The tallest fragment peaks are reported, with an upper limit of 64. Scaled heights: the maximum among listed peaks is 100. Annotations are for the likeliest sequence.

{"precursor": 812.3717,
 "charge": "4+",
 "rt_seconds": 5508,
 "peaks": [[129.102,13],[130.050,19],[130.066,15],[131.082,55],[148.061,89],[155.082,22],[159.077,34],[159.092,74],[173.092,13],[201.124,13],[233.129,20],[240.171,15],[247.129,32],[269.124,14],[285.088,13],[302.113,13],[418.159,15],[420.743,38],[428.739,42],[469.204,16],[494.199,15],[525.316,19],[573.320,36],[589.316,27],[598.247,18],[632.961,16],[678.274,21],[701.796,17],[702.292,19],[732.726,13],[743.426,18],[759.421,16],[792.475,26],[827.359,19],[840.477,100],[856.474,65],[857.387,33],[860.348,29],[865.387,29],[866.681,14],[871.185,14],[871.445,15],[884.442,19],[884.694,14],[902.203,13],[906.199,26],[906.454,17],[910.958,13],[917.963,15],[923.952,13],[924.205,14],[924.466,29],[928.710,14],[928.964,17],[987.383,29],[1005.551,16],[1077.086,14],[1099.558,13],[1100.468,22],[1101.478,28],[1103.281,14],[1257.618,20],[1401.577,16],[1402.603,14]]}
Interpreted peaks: 573.320 (y5) | 743.426 (y7) | 840.477 (y8) | 420.743 (y8^2) | 1257.618 (y12) | 469.204 (b4) | 598.247 (b5) | 860.348 (b7) | 1101.478 (b9) | 865.387 (b15^2) | 269.124 (internal-PGN) | 418.159 (internal-SSNE) | 678.274 (internal-PYSSNE)
Sequence: DPQQEDFLQGRM[+15.9949]PGNPYSSNEPGIGPLMR, tentative, 60% or DPQQEDFLQGRMPGNPYSSNEPGIGPLM[+15.9949]R, speculative, 25%
The doubt is over which residue is modified.

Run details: Digestion was done with Asp-N. MS/MS on Orbitrap Exploris 480, fragmentation by HCD.